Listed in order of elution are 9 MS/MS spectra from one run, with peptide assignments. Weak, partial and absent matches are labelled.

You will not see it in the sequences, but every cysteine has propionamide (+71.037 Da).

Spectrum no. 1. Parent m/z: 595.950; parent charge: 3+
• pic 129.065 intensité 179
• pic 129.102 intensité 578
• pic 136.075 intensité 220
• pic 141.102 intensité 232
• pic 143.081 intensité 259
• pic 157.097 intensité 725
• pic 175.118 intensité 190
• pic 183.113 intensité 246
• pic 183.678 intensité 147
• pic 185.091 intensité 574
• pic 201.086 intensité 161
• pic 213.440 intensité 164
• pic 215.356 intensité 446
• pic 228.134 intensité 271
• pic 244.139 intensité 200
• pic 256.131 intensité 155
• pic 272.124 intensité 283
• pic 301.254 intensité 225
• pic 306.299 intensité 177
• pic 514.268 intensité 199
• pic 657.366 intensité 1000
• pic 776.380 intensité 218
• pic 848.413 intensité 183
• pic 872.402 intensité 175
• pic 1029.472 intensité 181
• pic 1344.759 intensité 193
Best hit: unassigned

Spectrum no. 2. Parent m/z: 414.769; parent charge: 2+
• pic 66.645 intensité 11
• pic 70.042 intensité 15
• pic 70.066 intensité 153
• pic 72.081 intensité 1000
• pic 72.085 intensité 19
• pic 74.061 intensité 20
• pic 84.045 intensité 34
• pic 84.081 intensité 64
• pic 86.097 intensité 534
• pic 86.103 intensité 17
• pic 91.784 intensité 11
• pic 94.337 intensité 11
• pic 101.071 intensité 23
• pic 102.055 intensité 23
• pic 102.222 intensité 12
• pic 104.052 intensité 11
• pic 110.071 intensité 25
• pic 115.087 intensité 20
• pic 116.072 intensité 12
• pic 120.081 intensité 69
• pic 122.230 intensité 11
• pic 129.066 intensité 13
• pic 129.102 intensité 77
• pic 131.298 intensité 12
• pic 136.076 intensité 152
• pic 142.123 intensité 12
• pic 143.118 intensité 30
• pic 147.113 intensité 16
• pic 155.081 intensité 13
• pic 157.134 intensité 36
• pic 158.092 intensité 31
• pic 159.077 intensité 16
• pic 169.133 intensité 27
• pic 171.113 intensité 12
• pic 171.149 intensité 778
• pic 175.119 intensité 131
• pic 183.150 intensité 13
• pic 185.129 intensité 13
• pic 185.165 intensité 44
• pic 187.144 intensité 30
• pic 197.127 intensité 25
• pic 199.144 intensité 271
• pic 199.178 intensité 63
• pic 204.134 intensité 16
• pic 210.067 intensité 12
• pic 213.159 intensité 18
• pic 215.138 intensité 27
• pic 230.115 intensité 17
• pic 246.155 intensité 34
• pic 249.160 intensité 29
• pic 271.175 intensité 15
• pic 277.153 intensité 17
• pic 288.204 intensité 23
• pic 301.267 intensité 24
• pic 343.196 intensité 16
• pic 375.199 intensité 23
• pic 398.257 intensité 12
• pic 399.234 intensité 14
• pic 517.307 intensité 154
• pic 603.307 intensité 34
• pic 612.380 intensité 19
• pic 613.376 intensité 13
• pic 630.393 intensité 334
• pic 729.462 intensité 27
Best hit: VVLTQLR - moderate, 80%
Interpreted peaks: 72.081 immonium V; 171.149 a2; 86.097 immonium L/I; 630.393 y5; 199.144 b2; 517.307 y4; 175.119 y1; 185.165 internal VL-28; 84.045 immonium Q-17; 158.092 y1-17; 187.144 internal LT-28; 215.138 internal LT; 729.462 y6; 197.127 internal LT-18; 288.204 y2; 101.071 immonium Q; 74.061 immonium T; 612.380 y5-18; 213.159 internal VL; 230.115 internal TQ; 343.196 internal LTQ; 271.175 y2-17; 399.234 y3-17

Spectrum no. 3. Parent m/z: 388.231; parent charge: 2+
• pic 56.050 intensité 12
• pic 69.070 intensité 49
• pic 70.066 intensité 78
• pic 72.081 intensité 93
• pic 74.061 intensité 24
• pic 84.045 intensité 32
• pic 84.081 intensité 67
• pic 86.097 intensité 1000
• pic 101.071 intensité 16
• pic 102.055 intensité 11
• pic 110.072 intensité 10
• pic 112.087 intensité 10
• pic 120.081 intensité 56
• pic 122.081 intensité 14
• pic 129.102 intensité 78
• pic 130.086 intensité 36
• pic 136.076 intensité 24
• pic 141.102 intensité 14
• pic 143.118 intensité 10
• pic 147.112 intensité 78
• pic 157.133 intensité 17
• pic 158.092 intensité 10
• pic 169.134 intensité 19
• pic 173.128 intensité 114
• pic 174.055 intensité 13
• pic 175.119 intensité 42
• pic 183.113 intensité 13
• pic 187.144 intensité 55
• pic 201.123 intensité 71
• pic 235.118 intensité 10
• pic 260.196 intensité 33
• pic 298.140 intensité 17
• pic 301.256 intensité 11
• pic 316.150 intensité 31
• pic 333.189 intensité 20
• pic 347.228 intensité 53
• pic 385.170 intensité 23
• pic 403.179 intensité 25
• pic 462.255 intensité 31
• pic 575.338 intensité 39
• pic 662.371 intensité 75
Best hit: LSDSLIK - strong, 90%
Interpreted peaks: 86.097 immonium L/I; 173.128 a2; 147.112 y1; 129.102 y1-18; 662.371 y6; 201.123 b2; 84.081 immonium K-17; 575.338 y5; 130.086 y1-17; 260.196 y2; 316.150 b3; 403.179 b4; 385.170 b4-18; 298.140 b3-18; 183.113 b2-18

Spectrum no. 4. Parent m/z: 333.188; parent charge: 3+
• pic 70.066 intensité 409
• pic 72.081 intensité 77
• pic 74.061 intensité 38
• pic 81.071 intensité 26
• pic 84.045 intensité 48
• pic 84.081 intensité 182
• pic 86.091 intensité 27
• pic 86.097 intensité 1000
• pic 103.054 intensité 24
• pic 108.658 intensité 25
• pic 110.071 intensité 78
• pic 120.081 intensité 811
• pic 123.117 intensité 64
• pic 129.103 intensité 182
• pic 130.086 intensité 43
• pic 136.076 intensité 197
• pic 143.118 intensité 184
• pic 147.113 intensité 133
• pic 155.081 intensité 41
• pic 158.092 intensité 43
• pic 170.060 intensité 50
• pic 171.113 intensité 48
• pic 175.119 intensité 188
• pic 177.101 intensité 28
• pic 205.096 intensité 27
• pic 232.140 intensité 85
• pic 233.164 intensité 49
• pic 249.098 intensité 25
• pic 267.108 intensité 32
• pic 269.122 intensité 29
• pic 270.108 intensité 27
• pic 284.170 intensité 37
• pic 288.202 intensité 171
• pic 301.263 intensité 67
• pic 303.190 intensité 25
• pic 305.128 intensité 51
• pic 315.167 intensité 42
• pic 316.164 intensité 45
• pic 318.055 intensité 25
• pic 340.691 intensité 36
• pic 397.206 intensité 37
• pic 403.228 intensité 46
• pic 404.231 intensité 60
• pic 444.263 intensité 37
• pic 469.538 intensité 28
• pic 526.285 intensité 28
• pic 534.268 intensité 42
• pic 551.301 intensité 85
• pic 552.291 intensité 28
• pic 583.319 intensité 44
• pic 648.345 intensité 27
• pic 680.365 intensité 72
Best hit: FGLPGIEHK - weak, 45%
Interpreted peaks: 86.097 immonium L/I; 120.081 immonium F; 70.066 immonium P; 143.118 internal GL-28; 129.103 y1-18; 84.081 immonium K-17; 147.113 y1; 110.071 immonium H; 680.365 y6; 171.113 internal GL; 84.045 immonium E-18; 583.319 y5; 130.086 y1-17; 534.268 internal PGIEH; 155.081 internal PG; 74.061 y1^2; 284.170 y2; 397.206 internal PGIE; 340.691 y6^2; 267.108 internal EH; 177.101 a2; 205.096 b2; 249.098 internal EH-18

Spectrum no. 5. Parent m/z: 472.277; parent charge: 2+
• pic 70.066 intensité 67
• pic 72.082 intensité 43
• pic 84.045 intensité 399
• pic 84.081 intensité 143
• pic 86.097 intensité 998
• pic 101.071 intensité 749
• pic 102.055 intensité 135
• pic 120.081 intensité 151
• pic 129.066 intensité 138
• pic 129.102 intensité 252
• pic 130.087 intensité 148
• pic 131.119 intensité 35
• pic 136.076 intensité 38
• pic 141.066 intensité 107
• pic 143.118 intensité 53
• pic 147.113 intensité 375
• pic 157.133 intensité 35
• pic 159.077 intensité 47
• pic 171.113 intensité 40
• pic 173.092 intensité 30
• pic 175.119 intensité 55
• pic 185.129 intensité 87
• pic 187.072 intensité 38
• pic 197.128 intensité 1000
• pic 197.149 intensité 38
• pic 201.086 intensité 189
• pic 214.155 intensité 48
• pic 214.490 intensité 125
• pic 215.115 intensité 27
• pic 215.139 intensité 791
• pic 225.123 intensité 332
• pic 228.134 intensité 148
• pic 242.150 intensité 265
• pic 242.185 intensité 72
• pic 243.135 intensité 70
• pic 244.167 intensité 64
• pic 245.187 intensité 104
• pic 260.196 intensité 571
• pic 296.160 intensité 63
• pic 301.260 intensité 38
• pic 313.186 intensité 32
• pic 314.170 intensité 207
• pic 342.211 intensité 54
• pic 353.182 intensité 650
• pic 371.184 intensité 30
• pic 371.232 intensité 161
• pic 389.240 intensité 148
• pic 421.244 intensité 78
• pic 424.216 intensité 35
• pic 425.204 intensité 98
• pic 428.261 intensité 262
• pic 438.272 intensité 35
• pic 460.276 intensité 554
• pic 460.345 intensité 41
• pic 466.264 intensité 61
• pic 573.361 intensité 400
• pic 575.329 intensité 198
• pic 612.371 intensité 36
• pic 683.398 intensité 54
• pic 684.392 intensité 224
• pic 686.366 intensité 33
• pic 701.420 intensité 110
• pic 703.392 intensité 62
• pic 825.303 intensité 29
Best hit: ELQALELK - strong, 85%
Interpreted peaks: 86.097 immonium L/I; 215.139 a2; 101.071 immonium Q; 353.182 b3-18; 260.196 y2; 573.361 y5; 84.045 immonium E-18; 147.113 y1; 225.123 b2-18; 242.150 internal LQ; 129.102 y1-18; 684.392 y6-17; 314.170 internal ALE; 371.232 y3-18; 130.087 y1-17; 389.240 y3; 84.081 immonium K-17; 102.055 a1; 701.420 y6; 425.204 b4-17; 185.129 internal AL; 242.185 y2-18; 243.135 b2; 296.160 internal ALE-18; 342.211 y6-18^2; 214.155 internal LQ-28; 157.133 internal AL-28; 424.216 b4-18; 313.186 internal LQA

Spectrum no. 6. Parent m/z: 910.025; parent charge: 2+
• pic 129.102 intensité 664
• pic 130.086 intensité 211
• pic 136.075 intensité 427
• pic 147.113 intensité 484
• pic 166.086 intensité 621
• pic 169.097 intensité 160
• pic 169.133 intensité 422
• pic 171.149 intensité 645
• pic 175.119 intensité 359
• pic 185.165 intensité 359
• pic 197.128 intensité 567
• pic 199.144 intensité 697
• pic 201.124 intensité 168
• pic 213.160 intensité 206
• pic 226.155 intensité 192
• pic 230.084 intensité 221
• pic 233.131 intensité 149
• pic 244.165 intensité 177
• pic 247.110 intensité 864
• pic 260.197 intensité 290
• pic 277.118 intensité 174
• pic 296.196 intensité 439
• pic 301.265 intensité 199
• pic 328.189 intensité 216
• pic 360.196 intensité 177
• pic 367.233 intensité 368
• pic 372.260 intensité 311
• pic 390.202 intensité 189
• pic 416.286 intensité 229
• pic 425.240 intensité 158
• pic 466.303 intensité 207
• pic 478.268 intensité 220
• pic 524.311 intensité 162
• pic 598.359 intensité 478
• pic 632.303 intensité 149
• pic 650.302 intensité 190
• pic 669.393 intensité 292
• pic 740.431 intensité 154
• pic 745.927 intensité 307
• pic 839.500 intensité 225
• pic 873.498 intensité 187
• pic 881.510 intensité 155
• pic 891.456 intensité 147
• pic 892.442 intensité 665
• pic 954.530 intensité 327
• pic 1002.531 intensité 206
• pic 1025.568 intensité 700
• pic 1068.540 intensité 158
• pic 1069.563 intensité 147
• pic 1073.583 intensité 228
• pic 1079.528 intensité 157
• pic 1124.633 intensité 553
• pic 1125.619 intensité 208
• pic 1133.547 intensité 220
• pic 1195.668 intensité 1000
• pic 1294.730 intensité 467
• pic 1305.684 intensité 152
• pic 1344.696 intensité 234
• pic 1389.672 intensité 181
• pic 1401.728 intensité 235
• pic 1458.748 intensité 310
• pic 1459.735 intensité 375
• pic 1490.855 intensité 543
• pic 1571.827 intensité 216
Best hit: no peptide assigned

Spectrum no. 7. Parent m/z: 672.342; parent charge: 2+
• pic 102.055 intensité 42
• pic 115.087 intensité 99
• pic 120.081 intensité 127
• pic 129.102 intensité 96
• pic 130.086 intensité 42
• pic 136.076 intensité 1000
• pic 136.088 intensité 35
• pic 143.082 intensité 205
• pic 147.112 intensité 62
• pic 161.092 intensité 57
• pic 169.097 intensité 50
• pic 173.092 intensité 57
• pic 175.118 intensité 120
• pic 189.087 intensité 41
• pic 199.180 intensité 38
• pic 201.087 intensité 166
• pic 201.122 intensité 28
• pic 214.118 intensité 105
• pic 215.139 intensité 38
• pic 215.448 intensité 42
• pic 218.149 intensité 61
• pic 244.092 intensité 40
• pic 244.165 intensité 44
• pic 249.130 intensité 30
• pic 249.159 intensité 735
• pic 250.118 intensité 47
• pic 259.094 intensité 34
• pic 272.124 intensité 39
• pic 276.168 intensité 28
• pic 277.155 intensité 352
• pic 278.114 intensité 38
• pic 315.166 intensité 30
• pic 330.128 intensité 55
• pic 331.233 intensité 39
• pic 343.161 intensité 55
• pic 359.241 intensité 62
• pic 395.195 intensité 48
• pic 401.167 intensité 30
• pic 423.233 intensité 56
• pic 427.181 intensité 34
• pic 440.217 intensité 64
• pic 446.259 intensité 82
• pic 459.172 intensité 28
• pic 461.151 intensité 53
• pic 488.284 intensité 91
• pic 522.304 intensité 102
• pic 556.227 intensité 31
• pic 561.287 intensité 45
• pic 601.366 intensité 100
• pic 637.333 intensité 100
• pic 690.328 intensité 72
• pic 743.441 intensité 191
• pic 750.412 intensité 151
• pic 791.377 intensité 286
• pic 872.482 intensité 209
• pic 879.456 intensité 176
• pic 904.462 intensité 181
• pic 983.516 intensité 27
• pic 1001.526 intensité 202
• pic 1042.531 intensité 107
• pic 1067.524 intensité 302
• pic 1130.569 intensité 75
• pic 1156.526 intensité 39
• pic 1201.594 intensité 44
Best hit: YLYLSEEDLAK - strong, 95%
Interpreted peaks: 136.076 immonium Y; 249.159 a2; 277.155 b2; 1067.524 y9; 791.377 y7; 904.462 y8; 129.102 y1-18; 446.259 y4; 440.217 b3; 147.112 y1; 218.149 y2; 461.151 internal SEED; 130.086 y1-17; 102.055 immonium E; 331.233 y3; 259.094 internal EE; 201.122 y2-17

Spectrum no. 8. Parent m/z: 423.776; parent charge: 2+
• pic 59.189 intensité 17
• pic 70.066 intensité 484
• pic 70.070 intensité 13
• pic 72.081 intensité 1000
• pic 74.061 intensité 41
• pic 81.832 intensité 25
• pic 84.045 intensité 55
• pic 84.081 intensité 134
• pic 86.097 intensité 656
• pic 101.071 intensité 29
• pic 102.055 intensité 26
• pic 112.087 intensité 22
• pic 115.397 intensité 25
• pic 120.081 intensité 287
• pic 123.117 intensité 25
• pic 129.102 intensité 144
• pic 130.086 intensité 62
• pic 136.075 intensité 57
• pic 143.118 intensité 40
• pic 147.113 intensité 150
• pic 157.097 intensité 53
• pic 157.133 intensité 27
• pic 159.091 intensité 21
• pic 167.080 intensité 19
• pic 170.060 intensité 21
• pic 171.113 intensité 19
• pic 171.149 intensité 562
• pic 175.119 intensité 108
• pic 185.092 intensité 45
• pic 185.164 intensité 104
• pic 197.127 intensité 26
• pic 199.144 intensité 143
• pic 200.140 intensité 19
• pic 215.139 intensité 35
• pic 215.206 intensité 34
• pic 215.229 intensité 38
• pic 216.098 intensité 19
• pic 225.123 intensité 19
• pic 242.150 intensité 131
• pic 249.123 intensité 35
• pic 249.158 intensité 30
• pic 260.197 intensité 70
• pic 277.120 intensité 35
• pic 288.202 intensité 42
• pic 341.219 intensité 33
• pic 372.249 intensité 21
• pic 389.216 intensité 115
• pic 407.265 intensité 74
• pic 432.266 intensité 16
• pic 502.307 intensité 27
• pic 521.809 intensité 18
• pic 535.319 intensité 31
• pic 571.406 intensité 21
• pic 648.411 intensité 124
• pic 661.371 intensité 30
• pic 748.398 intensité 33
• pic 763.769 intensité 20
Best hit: VVLQFLK - moderate, 80%
Interpreted peaks: 72.081 immonium V; 86.097 immonium L/I; 171.149 a2; 120.081 immonium F; 147.113 y1; 129.102 y1-18; 199.144 b2; 84.081 immonium K-17; 242.150 internal LQ; 648.411 y5; 389.216 internal LQF; 407.265 y3; 260.197 y2; 130.086 y1-17; 84.045 immonium Q-17; 341.219 internal VLQ; 535.319 y4; 101.071 immonium Q

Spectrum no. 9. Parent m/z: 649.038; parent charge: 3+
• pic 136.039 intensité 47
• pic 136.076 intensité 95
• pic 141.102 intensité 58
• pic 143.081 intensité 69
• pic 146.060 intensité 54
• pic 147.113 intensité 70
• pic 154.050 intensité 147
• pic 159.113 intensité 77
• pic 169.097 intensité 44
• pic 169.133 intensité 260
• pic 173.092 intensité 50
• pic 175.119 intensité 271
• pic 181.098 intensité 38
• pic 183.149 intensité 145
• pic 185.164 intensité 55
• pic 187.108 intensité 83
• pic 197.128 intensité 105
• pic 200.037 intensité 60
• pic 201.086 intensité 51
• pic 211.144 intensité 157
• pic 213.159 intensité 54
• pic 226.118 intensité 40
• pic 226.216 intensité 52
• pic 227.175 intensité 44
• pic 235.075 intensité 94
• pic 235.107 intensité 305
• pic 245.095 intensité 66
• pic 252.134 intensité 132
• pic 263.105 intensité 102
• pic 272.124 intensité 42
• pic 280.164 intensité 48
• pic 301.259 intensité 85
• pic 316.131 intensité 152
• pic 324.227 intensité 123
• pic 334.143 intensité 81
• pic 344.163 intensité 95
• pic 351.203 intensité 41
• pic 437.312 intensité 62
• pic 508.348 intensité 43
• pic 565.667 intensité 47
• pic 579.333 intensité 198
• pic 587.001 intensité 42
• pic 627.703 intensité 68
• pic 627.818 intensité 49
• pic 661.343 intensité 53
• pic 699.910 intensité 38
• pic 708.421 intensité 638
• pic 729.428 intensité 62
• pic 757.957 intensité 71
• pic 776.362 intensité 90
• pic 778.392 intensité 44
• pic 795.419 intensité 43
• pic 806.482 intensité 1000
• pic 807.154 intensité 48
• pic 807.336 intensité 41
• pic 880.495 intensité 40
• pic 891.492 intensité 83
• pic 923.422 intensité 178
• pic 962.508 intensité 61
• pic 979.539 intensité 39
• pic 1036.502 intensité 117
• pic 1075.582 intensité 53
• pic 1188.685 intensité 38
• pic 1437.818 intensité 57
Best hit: VSM[+15.9949]PVPILLAITDFTRR - very strong, 99%
Interpreted peaks: 806.482 y14^2; 708.421 y12^2; 175.119 y1; 169.133 internal PV-28; 579.333 y4; 211.144 internal PI; 316.131 b3-18; 183.149 internal PI-28; 324.227 internal PIL; 197.128 internal PV; 344.163 internal M[+15.9949]PV; 235.075 internal SM[+15.9949]; 187.108 b2; 334.143 b3; 159.113 a2; 757.957 y13^2; 627.703 p-64^3; 245.095 internal M[+15.9949]P; 437.312 internal PILL; 962.508 y8-17; 1075.582 y9-17; 227.175 internal IL; 169.097 b2-18; 508.348 internal PILLA; 587.001 y15^3; 979.539 y8; 699.910 y12-17^2

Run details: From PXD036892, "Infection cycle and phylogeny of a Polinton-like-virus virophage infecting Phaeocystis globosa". The study isolates and characterises a virophage (PgVV-14T) that co-infects the alga Phaeocystis globosa together with the giant virus PgV-14T. Proteomics was done on purified viral particles, a virophage-only lysate, and infected versus control cells at early, middle and late infection (4, 6 and 8 h). Protein cleavage by trypsin. Frag. method: HCD.